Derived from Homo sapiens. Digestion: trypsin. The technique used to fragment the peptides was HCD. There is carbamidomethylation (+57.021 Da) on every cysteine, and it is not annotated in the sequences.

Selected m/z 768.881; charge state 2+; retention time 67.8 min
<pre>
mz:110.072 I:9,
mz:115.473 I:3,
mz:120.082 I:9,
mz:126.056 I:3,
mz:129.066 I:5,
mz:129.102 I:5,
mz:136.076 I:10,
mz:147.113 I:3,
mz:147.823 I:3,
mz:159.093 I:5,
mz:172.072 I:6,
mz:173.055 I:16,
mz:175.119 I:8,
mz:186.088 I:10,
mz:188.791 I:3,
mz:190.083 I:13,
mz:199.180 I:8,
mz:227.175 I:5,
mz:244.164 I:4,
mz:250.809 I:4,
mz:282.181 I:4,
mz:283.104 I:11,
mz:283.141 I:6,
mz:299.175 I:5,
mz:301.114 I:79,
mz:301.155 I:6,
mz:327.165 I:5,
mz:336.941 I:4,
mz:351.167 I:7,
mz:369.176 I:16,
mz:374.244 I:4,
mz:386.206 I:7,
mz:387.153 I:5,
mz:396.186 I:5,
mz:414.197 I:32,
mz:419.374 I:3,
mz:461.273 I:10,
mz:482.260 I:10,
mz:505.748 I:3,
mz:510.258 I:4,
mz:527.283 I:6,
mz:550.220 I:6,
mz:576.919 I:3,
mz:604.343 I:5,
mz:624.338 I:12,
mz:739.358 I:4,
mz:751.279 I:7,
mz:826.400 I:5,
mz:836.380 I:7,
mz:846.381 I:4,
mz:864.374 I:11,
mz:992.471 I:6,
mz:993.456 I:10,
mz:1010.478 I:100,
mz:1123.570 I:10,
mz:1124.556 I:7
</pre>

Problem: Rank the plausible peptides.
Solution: DGQLLPSSN[Deamidated]YSNIK
Certainty: 99%
Other contenders: -

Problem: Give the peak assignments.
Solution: y9 at 1010.48, b3 at 301.11, b4 at 414.20, b2 at 173.06, b6 at 624.34, b3-H2O at 283.10, immonium Y at 136.08, y4 at 461.27, y9-NH3 at 993.46, y10 at 1123.57, int. GQ at 186.09, int. LL-CO at 199.18, a4 at 386.21, int. PSSN[Deamidated]Y at 550.22, b5 at 527.28, y9-H2O at 992.47, y1-H2O at 129.10, b4-H2O at 396.19, int. PSSN[Deamidated] at 387.15, y7 at 826.40, int. GQL at 299.18, int. LL at 227.18, b5-NH3 at 510.26, y3 at 374.24, y6 at 739.36, y1 at 147.11, y9++ at 505.75